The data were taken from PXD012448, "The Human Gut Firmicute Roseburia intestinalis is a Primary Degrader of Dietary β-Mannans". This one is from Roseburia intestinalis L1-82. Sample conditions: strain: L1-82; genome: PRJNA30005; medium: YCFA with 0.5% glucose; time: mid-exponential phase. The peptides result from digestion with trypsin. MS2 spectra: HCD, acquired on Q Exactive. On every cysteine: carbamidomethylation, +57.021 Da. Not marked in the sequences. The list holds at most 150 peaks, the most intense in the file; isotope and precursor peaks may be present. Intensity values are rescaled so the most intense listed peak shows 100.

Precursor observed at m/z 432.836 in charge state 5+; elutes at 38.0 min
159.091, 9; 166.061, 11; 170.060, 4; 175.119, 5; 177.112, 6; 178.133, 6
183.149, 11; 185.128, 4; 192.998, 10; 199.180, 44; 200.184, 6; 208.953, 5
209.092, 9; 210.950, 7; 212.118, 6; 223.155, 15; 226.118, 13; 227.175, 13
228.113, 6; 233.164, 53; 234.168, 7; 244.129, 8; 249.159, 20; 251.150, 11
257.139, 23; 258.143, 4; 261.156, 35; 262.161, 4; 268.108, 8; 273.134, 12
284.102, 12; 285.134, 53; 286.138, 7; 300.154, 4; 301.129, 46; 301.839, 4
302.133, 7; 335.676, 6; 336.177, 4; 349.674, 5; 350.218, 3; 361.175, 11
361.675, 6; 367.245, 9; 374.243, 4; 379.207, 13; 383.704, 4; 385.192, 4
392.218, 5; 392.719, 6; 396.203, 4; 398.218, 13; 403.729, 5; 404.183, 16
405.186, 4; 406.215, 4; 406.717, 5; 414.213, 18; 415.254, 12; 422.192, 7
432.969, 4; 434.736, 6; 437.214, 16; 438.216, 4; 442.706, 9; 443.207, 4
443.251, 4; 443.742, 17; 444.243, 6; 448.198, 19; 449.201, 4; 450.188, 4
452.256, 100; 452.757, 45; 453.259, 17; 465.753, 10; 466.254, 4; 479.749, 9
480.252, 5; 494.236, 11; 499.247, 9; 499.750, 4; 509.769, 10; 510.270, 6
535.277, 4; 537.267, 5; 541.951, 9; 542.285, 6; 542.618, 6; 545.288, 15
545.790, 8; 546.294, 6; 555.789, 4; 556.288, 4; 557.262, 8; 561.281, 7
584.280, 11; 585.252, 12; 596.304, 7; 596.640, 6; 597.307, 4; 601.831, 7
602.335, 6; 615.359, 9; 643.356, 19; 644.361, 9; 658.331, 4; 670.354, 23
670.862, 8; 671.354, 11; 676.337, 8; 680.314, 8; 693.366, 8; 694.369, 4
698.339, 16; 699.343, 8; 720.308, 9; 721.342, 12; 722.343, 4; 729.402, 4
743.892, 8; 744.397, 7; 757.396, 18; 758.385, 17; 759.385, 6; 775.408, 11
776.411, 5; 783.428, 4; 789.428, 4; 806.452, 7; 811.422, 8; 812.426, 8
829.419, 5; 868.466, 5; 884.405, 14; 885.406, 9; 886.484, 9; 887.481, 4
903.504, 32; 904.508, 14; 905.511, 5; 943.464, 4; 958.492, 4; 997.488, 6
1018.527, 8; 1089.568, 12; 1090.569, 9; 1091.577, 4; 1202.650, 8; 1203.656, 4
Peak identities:
537.27: y4
693.37: y5 +R
806.45: y6 +I
403.73: y6++
903.50: y7 +P
452.26: y7++
301.84: y7+++
1018.53: y8 +D
509.77: y8++
1089.57: y9 +A
545.29: y9++
1202.65: y10 +I
601.83: y10++
670.35: y11++ +H
743.89: y12++ +F
541.95: y13+++ +H
596.30: y14+++ +Y
261.16: b2 +FL
374.24: b3 +L
958.49: b7
479.75: b7++
244.13: y2-NH3
676.34: y5-NH3
789.43: y6-NH3
886.48: y7-NH3
443.25: y7-H2O++
443.74: y7-NH3++
233.16: a2
300.15: int(IAD)
367.25: int(PIR)
398.22: int(FHI)
414.21: int(LYH)
422.19: int(HFH)
437.21: int(HIAD)
448.20: int(YHF)
535.28: int(HFHI)
561.28: int(LYHF)
585.25: int(YHFH)
643.36: int(PIRFE)
757.40: int(PIRFEN)
234.17: a2 isotope
262.16: b2 isotope
438.22: int(HIAD) isotope
444.24: y7-NH3++ isotope
449.20: int(YHF) isotope
452.76: y7++ isotope
453.26: y7++ 2nd isotope
480.25: b7++ isotope
510.27: y8++ isotope
542.29: y13+++ isotope
542.62: y13+++ 2nd isotope
545.79: y9++ isotope
546.29: y9++ 2nd isotope
596.64: y14+++ isotope
602.34: y10++ isotope
644.36: int(PIRFE) isotope
694.37: y5 isotope
744.40: y12++ isotope
887.48: y7-NH3 isotope
904.51: y7 isotope
905.51: y7 2nd isotope
1090.57: y9 isotope
1091.58: y9 2nd isotope
1203.66: y10 isotope
Sequences that fit:
  FLLYHFHIADPIRFENK - 99%
Elemental formula: C105H150N26O24
Cleavages seen: 12 of 16
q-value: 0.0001
Observed mass: 2159.144 Da